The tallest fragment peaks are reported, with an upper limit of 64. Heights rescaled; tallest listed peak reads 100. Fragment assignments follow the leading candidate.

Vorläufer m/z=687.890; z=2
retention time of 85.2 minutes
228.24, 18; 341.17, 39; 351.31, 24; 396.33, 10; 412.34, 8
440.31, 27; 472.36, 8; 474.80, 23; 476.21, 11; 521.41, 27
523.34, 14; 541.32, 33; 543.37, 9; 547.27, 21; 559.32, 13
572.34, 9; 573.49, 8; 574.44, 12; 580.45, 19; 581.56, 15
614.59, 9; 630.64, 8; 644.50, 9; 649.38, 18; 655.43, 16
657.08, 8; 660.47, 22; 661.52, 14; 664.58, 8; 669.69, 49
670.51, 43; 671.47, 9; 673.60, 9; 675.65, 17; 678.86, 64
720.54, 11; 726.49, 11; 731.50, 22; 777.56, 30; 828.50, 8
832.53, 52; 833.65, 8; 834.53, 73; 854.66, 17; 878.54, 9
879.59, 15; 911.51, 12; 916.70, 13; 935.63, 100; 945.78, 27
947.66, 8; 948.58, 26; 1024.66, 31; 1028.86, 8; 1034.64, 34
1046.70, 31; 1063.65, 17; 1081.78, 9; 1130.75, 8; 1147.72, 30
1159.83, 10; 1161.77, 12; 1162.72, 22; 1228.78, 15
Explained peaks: {"b2": 228.24, "b3": 341.17, "y3": 351.31, "a4": 412.34, "b4": 440.31, "y5": 521.41, "b5-H2O": 523.34, "b5": 541.32, "y12 2+": 574.44, "b6-H2O": 580.45, "y6": 649.38, "b7": 655.43, "precursor-H2O 2+": 678.86, "y7": 720.54, "b8": 726.49, "y8": 777.56, "y9": 834.53, "b9": 854.66, "b10": 911.51, "y10": 935.63, "b11": 1024.66, "y11": 1034.64, "b12-H2O": 1063.65, "b12": 1081.78, "y12": 1147.72, "b13": 1228.78}
Leading candidate: [+57.0215]-VALVTGGAQGIGFK
Probability correct: 75%
Measured neutral mass: 1373.765 Da

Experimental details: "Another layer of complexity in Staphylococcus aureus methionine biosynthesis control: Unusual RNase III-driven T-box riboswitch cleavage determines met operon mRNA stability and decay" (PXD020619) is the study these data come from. The sample was obtained from Staphylococcus aureus subsp. aureus str. Newman. Protein cleavage by trypsin. Precursors were fragmented using CID. Fragment masses are of low resolution, good to about 0.5 m/z.